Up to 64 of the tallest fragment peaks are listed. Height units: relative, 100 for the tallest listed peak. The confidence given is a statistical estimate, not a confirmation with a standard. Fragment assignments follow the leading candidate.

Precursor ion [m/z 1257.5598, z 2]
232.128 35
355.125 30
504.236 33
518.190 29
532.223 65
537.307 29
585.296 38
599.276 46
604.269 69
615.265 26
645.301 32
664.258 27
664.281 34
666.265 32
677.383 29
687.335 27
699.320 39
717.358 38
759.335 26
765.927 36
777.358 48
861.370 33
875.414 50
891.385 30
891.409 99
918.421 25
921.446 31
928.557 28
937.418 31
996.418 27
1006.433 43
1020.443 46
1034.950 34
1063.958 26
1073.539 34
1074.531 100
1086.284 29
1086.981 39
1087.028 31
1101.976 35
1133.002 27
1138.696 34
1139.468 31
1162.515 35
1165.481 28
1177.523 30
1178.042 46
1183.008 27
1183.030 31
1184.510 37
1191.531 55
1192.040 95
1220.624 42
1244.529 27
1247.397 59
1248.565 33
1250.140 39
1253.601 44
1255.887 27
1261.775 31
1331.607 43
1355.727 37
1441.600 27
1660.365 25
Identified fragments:
232.128  y2 +VN
504.236  y5 +GSQ
664.281  y6 +C[Carbamidomethyl]
777.358  y7 +I
891.409  y8 +N
1020.443  y9 +E
1441.600  y12 +EEY
599.276  b6
861.370  b8 +FD
1073.539  b10 +LV
1331.607  b12 +EE
1191.531  b21²⁺
759.335  y7-H2O
1165.481  y10-H2O
1133.002  b20-H2O²⁺
1183.008  b21-NH3²⁺
1248.565  precursor-H2O²⁺
1192.040  b21²⁺ 13C
Sequence: HSSSTVFDLVEEYENIC[Carbamidomethyl]GSQVN
Confidence: very high
Not ruled out: n/a
Error: +1.4 ppm | Cleavages seen: 11 of 21 | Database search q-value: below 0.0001 | Source protein: Nuclear pore complex protein Nup107 (NUP107, P57740) | Protein positions: 165-186 | Precursor neutral mass: 2513.105 Da | Specificity: one end was not made by the enzyme | Order taken from the database: H1-V6, F7-D8, L9-V10, G18-Q20

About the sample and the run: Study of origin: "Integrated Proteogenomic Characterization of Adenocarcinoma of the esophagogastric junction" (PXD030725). This one is from Homo sapiens. Conditions of this sample: material: esophagogastric junction tissue. Enzyme: trypsin. The data come from autoflex.